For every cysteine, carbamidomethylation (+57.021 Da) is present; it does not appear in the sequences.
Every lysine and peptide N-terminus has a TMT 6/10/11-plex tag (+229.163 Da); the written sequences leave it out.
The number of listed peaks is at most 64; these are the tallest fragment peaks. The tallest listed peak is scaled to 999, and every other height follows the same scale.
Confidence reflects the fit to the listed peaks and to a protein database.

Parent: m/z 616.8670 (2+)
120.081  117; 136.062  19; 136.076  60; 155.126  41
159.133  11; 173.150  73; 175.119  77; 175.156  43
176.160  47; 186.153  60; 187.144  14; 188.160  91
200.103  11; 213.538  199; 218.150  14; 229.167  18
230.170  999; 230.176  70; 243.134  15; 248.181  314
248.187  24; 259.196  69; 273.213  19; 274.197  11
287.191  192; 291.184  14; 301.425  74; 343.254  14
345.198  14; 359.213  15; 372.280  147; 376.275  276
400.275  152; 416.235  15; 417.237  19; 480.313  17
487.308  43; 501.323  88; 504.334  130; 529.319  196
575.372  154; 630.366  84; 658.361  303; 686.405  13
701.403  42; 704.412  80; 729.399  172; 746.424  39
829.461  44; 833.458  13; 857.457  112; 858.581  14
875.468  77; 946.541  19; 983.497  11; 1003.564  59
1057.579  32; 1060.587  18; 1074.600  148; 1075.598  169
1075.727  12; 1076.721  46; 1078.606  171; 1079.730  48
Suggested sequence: GLEEAQK
Confidence in the match: 0.99
PTMs: only the fixed ones
Chemical formula: C48[13C]8H95N11[15N]2O17
Precursor error: +1.3 ppm
Matched intensity: 58%
Protein match: Plexin-C1 (Plxnc1, Q9QZC2)
Residues: 1550-1556
Species: Mus musculus
Measured neutral mass: 1231.719 Da
Order taken from the database: none
Annotation:
cleaved tag: 230.170
b(4): 658.361
y(1): 376.275
b(3): 529.319
b(1): 287.191
b(5): 729.399
y(3): 575.372
b(2): 400.275
a(2): 372.280
y(2): 504.334
b(6): 857.457
a(3): 501.323
a(4): 630.366
y(4): 704.412
a(1): 259.196
a(6): 829.461
y(2)-NH3: 487.308
a(5): 701.403
y(6): 946.541
y(5): 833.458
y(4)-H2O: 686.405

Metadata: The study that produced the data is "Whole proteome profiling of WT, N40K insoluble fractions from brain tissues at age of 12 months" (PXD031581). Derived from Mus musculus. Recorded for this sample: run type: fraction series; material: hippocampus; time: 12 months of age; extract: RIPA-insoluble fraction (8 M urea, 2% SDS); tmt mix: wild type and N40K transgenic; fraction: 33. The digesting enzyme was trypsin. MS/MS on Q Exactive HF, fragmentation by HCD.